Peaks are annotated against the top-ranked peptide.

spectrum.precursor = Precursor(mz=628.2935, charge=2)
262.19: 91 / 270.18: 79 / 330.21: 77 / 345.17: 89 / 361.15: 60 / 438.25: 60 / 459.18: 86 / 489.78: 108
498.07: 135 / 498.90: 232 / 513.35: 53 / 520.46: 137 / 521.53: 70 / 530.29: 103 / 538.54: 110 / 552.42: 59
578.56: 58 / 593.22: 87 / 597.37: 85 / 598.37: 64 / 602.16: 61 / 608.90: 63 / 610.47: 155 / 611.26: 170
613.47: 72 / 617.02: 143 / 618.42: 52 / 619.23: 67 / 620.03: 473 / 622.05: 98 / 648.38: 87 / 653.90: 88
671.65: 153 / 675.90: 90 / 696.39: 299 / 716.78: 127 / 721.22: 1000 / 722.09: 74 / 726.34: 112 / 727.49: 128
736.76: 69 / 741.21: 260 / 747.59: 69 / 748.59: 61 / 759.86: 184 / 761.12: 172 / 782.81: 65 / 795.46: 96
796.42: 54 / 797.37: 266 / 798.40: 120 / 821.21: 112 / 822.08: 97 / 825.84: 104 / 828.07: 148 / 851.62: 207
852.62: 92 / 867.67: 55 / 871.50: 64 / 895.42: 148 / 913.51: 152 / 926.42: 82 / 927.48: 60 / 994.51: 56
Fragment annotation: 597.37 y5, 726.34 y6, 797.37 y7, 926.42 y8, 520.46 y9^2, 330.21 b3, 459.18 b4, 530.29 b5, 798.40 y7 M+1, 927.48 y8 M+1
ID: TDLEAENDVLH
Confidence in the match: good, 90%
Cleavages seen: 5 of 10
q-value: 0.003
Observed mass: 1254.572 Da
Stretches of unproven order: T1-D2, N7-H11

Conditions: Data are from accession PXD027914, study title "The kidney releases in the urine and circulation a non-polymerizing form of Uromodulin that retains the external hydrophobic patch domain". The sample derives from Homo sapiens. Conditions of this sample: method: Orbitrap Fusion Lumos, chymotrypsin digest, CID. Proteolysis was carried out with chymotrypsin. The technique used to fragment the peptides was CID. MS2 resolution: low (0.5 m/z tolerance).